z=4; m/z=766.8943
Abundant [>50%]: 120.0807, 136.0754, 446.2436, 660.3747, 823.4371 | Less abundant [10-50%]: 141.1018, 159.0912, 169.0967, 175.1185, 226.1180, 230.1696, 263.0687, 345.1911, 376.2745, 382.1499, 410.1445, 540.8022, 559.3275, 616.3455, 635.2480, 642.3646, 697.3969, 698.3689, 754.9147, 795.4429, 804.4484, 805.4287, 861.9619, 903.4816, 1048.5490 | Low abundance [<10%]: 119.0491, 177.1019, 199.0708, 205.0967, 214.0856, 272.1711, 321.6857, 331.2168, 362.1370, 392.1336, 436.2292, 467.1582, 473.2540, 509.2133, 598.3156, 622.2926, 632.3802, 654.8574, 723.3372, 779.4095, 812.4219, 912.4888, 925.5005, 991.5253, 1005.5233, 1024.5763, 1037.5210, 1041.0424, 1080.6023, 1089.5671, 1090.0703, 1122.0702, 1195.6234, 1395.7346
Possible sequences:
* [TMT6plex]-TDITYPAGFM[Oxidation]DVISIDK[TMT6plex]TGENFR | very high
PTMs: a TMT 6/10/11-plex tag on the N-terminus, oxidation on M10 and a TMT 6/10/11-plex tag on K17 | Theoretical neutral mass: 3063.5629 Da | Precursor error: -4.8 ppm | Intensity explained: 79% | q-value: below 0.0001 | Protein match: Small ribosomal subunit protein eS4 (Rps4x, P62702) | Protein's organism: Mus musculus | Order not fixed by the main ion series: P6-A7, G19-E20, N21-F22
Labelled peaks:
m/z 120.0807: imm F
m/z 136.0754: imm Y
m/z 141.1018: int(PA-CO)
m/z 169.0967: int(PA)
m/z 175.1185: y1
m/z 177.1019: int(GF-CO)
m/z 205.0967: int(GF)
m/z 226.1180: int(PAG)
m/z 230.1696: cleaved tag
m/z 263.0687: int(M[Oxidation]D)
m/z 331.2168: b1
m/z 362.1370: int(M[Oxidation]DV)
m/z 436.2292: y3
m/z 446.2436: b2
m/z 467.1582: int(GFM[Oxidation]D)
m/z 540.8022: y7++
m/z 559.3275: b3
m/z 598.3156: y8++
m/z 622.2926: y5
m/z 632.3802: a4
m/z 635.2480: int(PAGFM[Oxidation]D)
m/z 642.3646: b4-H2O
m/z 654.8574: y9++
m/z 660.3747: b4
m/z 698.3689: y10++
m/z 723.3372: y6
m/z 754.9147: y11++
m/z 795.4429: y12-H2O++
m/z 804.4484: y12++
m/z 805.4287: b5-H2O
m/z 823.4371: b5
m/z 861.9619: y13++
m/z 991.5253: b7
m/z 1005.5233: y16-CH4SO++
m/z 1037.5210: y16++
m/z 1048.5490: b8
m/z 1080.6023: y7
m/z 1195.6234: b9
m/z 1395.7346: y10

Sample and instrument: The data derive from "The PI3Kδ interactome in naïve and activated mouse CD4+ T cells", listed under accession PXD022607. The origin of the sample is Mus musculus. Experimental condition: material: CD4+ T cell blasts; extract: streptavidin affinity purification; mixed: p110δ-AviTag vs control pull-down, unstimulated vs TCR-stimulated. Protease used: trypsin. The mass spectrometer used was Q Exactive Plus, with HCD as the fragmentation method.